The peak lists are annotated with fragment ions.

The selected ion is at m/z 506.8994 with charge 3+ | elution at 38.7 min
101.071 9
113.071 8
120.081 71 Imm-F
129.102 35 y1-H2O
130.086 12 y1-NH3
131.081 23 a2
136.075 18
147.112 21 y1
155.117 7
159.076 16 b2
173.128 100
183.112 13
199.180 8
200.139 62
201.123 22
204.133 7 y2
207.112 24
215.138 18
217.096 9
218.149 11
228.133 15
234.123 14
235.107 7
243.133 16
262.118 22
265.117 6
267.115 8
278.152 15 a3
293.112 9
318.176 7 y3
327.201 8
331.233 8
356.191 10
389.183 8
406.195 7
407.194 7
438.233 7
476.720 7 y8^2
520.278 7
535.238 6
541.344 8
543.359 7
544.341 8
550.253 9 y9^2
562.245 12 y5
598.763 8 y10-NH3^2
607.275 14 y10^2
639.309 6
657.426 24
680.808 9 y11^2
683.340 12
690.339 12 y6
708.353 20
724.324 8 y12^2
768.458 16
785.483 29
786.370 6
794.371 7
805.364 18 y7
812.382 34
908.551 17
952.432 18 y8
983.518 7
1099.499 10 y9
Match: ASFNFFDKDENGK - 99%
Calculated mass: 1517.6787 Da; Precursor mass error: -1.5 ppm; Protein: Alpha-actinin-1-like (LOC116297027, A0A6P8HXB0); Observed mass: 1517.676 Da

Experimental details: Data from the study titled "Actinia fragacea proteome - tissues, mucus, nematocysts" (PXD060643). Sample organism: Actinia fragacea. enzyme=trypsin. Instrument: Q Exactive HF (fragmentation by HCD).